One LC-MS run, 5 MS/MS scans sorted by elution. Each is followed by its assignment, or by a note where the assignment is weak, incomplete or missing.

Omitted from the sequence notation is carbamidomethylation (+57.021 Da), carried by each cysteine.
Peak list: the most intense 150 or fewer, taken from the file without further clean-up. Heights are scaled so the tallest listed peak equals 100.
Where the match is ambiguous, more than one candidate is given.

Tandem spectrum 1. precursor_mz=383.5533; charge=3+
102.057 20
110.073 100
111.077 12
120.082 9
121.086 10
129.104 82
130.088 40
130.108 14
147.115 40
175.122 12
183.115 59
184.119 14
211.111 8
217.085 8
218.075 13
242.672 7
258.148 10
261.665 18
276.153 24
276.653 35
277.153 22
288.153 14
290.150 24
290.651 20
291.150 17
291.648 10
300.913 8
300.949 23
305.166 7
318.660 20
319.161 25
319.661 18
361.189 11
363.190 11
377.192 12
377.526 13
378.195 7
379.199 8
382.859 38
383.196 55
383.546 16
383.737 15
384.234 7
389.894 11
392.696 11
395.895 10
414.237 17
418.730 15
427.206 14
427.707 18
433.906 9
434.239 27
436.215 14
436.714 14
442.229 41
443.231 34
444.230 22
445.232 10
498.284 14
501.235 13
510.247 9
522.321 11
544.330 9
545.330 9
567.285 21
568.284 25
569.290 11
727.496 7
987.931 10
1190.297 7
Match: none found

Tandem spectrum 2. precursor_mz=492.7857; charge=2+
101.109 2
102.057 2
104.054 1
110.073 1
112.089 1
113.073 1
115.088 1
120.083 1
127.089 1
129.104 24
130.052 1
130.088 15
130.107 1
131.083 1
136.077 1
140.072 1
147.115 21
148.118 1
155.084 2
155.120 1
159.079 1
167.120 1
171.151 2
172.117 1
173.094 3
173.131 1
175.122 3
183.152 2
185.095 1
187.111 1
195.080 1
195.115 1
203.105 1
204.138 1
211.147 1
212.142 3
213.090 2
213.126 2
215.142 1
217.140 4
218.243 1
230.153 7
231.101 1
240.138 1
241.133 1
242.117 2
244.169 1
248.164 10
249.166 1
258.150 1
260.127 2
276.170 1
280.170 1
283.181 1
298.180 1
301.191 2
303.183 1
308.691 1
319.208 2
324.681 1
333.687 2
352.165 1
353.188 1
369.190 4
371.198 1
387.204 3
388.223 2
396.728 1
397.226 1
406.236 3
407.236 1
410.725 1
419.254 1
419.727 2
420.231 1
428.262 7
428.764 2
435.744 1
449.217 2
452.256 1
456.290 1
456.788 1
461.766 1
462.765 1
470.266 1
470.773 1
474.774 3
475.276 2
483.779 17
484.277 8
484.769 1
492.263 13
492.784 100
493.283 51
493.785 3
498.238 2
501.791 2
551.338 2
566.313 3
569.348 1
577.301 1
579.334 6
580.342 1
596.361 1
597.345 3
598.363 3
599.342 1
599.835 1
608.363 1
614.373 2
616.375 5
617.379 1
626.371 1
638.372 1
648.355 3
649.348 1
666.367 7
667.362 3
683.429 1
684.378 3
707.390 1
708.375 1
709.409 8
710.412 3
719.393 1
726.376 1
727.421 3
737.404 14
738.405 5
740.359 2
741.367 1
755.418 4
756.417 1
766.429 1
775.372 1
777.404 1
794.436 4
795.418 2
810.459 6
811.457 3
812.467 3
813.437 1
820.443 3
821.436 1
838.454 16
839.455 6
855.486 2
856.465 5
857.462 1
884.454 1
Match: TKALHGTTR
Reliability: very low
Annotation:
101.109	K immonium
110.073	H immonium
112.089	R-NH3 immonium
175.122	y1
212.142	b2-H2O
213.126	b2-NH3
230.153	b2
242.117	internal GTT-H2O
260.127	internal GTT
276.170	y2
283.181	b3-H2O
301.191	b3
396.728	b8-H2O++
397.226	b8-H2O++ isotope
551.338	b5
608.363	b6
709.409	b7
710.412	b7 isotope
810.459	b8
811.457	b8 isotope

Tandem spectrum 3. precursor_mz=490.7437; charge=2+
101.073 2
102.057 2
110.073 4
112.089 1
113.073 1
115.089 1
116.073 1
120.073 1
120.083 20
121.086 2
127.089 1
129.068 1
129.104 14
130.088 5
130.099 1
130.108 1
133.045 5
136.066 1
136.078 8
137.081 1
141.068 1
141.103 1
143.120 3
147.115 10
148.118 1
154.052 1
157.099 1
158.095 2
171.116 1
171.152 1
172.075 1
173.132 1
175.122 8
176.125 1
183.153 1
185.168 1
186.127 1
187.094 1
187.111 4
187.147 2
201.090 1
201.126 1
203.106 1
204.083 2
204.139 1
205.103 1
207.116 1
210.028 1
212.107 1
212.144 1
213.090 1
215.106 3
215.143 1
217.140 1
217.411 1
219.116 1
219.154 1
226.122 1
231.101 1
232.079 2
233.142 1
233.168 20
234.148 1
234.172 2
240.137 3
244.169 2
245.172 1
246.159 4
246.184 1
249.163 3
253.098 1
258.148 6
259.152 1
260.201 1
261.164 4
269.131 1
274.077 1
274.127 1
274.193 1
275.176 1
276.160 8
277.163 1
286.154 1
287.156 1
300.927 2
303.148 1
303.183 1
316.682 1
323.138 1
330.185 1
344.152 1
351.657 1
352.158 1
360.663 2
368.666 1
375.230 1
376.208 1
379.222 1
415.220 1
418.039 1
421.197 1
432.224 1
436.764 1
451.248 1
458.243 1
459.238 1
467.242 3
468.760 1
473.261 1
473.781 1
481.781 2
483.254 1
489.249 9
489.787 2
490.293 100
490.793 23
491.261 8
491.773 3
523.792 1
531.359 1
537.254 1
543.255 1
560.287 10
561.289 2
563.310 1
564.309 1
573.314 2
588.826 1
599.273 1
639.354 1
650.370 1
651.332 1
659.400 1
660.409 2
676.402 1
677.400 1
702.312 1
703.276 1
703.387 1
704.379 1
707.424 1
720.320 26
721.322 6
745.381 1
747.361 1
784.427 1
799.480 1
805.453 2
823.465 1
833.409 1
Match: FICAGGEAR
Reliability: moderate
Annotation:
101.073	internal AG-CO
102.057	E immonium
112.089	R-NH3 immonium
120.083	F immonium
121.086	F immonium isotope
129.068	internal AG
133.045	C(cam) immonium
158.095	y1-NH3
175.122	y1
176.125	y1 isotope
201.090	internal EA
204.083	internal CA-CO
232.079	internal CA
233.168	a2
234.172	a2 isotope
246.159	y2
261.164	b2
274.127	internal IC
351.657	y7-H2O++
352.158	y7-H2O++ isotope
360.663	y7++
421.197	b3
432.224	y4
543.255	y6-NH3
560.287	y6
561.289	y6 isotope
702.312	y7-H2O
720.320	y7
721.322	y7 isotope
833.409	y8

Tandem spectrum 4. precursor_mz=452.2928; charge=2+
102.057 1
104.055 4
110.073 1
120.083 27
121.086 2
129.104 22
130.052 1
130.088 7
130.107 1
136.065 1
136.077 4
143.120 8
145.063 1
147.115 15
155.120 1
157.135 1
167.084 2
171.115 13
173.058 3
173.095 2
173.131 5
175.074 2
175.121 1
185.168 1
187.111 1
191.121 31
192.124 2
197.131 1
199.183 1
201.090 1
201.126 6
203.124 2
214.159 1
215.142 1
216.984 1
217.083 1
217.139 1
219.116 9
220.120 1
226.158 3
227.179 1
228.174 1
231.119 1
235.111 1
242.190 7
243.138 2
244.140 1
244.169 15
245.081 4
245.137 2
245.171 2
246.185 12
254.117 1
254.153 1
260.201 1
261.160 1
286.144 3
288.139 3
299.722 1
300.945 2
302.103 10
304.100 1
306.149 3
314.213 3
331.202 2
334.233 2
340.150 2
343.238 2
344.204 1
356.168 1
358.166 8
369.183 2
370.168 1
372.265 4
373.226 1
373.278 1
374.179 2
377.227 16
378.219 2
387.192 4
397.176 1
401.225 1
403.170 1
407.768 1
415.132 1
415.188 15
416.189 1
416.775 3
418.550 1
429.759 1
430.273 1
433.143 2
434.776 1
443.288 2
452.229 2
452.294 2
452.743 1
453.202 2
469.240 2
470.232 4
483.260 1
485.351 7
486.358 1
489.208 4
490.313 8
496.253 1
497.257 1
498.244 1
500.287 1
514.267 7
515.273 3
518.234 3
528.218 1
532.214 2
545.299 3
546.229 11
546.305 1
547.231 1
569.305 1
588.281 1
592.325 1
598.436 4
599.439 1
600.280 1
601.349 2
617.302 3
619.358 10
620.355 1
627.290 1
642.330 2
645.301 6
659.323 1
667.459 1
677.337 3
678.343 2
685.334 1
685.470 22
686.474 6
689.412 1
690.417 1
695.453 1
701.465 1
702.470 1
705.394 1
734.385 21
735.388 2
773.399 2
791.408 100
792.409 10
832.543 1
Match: AFSILKPK
Reliability: very high
Chemical formula: C44H74N10O10
Annotation:
120.083	F immonium
121.086	F immonium isotope
129.104	y1-H2O
130.088	y1-NH3
130.107	y1-H2O isotope
147.115	y1
191.121	a2
192.124	a2 isotope
219.116	b2
220.120	b2 isotope
226.158	y2-H2O
244.169	y2
245.171	y2 isotope
288.139	b3-H2O
299.722	y5++
306.149	b3
314.213	internal SIL
334.233	y6-H2O++
343.238	y6++
372.265	y3
401.225	b4-H2O
407.768	y7-H2O++
416.775	y7++
443.288	prec-H2O++
452.294	prec++
485.351	y4
486.358	y4 isotope
598.436	y5
599.439	y5 isotope
667.459	y6-H2O
685.470	y6
686.474	y6 isotope
832.543	y7
Another precursor seems to contribute: IGDEIMVK, 2+, precursor 452.75. Ions: b2 171.115, y2 246.185, b3 286.144, y3 377.227, b4 415.188, y4 490.313, y5 619.358, y6 734.385, y7 791.408

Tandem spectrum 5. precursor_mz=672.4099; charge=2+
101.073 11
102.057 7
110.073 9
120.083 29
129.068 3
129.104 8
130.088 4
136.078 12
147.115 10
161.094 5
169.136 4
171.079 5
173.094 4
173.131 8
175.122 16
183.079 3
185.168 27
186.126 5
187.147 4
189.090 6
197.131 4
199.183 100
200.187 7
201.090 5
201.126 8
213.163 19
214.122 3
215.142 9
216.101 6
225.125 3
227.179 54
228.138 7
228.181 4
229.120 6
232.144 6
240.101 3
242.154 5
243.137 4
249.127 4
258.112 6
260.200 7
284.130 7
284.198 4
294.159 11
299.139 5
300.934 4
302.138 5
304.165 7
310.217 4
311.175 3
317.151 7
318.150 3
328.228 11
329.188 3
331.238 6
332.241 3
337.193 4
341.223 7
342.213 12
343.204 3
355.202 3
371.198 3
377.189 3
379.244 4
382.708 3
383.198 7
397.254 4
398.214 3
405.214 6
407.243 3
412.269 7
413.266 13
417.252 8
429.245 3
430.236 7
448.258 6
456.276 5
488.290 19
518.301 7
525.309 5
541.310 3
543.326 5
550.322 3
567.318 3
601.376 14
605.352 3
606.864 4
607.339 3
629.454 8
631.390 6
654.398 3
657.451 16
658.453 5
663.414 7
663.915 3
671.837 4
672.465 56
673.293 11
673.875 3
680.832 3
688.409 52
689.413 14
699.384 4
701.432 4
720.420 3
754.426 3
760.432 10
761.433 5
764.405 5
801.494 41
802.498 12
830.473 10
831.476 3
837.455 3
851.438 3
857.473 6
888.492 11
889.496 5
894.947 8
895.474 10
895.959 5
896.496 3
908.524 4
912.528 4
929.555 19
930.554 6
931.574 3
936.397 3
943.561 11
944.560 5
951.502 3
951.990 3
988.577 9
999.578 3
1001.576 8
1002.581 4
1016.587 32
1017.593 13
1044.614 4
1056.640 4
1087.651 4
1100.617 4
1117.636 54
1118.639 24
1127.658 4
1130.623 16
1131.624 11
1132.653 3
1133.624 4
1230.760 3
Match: LLTSQLSLALER
Reliability: very high
Chemical formula: C59H106N16O19
Annotation:
101.073	Q immonium
102.057	E immonium
161.094	internal TS-CO
171.079	internal TS-H2O
173.131	internal LS-CO
175.122	y1
187.147	internal LT-CO
189.090	internal TS
197.131	internal LT-H2O
199.183	a2
200.187	a2 isotope
201.126	internal LS
215.142	internal LT
216.101	internal SQ
225.125	internal LE-H2O
227.179	b2
228.181	b2 isotope
242.154	internal QL
243.137	internal LE
299.139	internal TSQ-H2O
304.165	y2
310.217	b3-H2O
311.175	internal SQL-H2O
317.151	internal TSQ
328.228	b3
329.188	internal SQL
397.254	b4-H2O
417.252	y3
430.236	internal LTSQ
456.276	y8-H2O++
488.290	y4
525.309	b5-H2O
543.326	b5
550.322	y10-H2O++
601.376	y5
606.864	y11-H2O++
688.409	y6
689.413	y6 isotope
801.494	y7
802.498	y7 isotope
912.528	y8-NH3
929.555	y8
930.554	y8 isotope
1016.587	y9
1017.593	y9 isotope
1100.617	y10-NH3
1117.636	y10
1118.639	y10 isotope
Another precursor seems to contribute: IVELQEIITER, 2+, precursor 671.89. Ions: b2 213.163, y3 405.214, y4 518.301, y5 631.390, y6 760.432, y7 888.492, y8 1001.576, y9 1130.623

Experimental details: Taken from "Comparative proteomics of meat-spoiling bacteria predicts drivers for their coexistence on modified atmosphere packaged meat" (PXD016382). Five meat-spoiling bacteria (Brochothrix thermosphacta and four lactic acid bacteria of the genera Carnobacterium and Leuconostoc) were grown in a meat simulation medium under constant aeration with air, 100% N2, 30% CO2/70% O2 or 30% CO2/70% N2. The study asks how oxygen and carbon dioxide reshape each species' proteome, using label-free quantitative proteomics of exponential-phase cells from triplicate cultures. Conditions of this sample: material: bacterial cells; medium: meat simulation medium; time: exponential growth phase. Protease: trypsin. The mass spectrometer used was Q Exactive HF-X, with HCD as the fragmentation method.